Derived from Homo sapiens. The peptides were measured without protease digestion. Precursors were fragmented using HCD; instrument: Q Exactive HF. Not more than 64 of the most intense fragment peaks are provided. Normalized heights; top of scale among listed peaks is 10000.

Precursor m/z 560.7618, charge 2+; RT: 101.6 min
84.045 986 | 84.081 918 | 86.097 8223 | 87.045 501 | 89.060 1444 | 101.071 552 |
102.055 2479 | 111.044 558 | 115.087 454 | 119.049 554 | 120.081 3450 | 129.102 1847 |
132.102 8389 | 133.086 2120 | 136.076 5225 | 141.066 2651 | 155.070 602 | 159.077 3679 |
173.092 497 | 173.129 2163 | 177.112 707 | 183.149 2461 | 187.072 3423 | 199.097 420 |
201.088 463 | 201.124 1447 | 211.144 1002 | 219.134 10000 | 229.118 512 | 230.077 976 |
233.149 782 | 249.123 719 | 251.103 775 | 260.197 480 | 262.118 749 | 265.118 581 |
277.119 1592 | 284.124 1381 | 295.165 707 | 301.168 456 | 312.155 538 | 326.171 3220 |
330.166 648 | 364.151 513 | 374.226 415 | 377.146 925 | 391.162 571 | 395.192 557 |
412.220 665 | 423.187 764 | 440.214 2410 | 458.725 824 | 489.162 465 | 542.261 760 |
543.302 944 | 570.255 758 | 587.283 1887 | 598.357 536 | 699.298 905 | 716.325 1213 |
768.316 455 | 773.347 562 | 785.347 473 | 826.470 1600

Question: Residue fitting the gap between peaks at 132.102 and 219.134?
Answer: A gap of 87.032 fits serine (S), residue mass 87.032.

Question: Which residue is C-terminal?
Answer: Leucine or isoleucine (L/I)

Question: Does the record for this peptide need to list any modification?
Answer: The answer is no.

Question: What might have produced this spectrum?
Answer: GEPLDNFESL (prob. 98%)

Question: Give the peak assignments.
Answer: 84.045 is imm E-H2O, 86.097 is imm L/I, 102.055 is imm E, 120.081 is imm F, 132.102 is y1, 159.077 is a2, 183.149 is internal PL-CO, 187.072 is b2, 201.124 is y2-H2O, 211.144 is internal PL, 219.134 is y2, 229.118 is internal LD, 230.077 is internal DN, 249.123 is internal FE-CO, 262.118 is internal NF, 277.119 is internal FE, 284.124 is b3, 326.171 is internal PLD, 330.166 is y3-H2O, 364.151 is internal FES, 377.146 is internal DNF, 391.162 is internal NFE, 440.214 is internal PLDN, 587.283 is internal PLDNF, 716.325 is internal PLDNFE, 773.347 is b7

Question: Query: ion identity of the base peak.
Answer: The peak at m/z 219.134 comes from y2, that is, the last 2 residues (SL), charge 1+.

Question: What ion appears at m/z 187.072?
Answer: The peak at m/z 187.072 is assigned to b2, which represents the first 2 residues (GE), charge 1+.

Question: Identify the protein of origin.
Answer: Geminin (GMNN, O75496), residues 160 to 169.